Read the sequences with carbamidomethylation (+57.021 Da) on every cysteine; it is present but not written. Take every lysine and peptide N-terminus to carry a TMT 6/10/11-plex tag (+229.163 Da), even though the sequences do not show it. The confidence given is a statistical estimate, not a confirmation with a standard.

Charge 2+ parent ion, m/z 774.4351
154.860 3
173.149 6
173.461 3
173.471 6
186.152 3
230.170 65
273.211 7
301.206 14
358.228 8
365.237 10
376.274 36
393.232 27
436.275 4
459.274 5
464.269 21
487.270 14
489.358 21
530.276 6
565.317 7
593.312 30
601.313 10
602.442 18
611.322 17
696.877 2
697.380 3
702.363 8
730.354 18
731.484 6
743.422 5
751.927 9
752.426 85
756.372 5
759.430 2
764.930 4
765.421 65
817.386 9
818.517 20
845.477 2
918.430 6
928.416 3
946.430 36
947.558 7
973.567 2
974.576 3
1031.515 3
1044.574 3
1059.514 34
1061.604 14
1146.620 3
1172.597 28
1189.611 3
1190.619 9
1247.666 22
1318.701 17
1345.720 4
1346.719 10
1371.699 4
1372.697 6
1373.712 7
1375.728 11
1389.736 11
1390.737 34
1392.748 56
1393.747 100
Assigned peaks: y1 +K 376.274 | y2 +L 489.358 | y3 +I 602.442 | y4 +E 731.484 | y5 +S 818.517 | y6 +E 947.558 | y7 +N 1061.604 | y9 +GE 1247.666 | b1 +A 301.206 | b2 +G 358.228 | b3 +E 487.270 | b4 +N 601.313 | b5 +E 730.354 | b6 +S 817.386 | b7 +E 946.430 | b8 +I 1059.514 | b9 +L 1172.597 | y7-NH3 1044.574 | b7-H2O 928.416 | a1 273.211 | a3 459.274 | a5 702.363 | a7 918.430 | a8 1031.515 | whole tag 230.170
Suggested sequence: AGENESEILK (very high, 99%)
Mods: only the fixed ones; Theoretical neutral mass: 1546.8608 Da; Precursor error: -3.3 ppm; Backbone bonds with an ion: 9 of 9; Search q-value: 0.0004; From protein: Thioredoxin-like protein (CTHT_0014430, G0S1Q4); Location: 115-124; Species: Chaetomium thermophilum; Neutral mass: 1546.856 Da; Residues whose order the peaks leave open: none

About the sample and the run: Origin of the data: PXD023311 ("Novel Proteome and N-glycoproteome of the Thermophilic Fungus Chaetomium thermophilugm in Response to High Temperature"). The sample is from Thermochaetoides thermophila. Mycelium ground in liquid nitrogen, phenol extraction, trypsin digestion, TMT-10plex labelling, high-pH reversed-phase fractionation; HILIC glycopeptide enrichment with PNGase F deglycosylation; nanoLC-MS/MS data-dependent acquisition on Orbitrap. Sample details: strain: CGMCC 3.17990; material: mycelium; medium: CCM medium; time: 3 days growth; temperature: 30, 50 and 55 °C mixed in one TMT set; fraction: 2. The peptides come from proteins digested with trypsin. Fragmentation by HCD; spectra measured on Q Exactive Plus.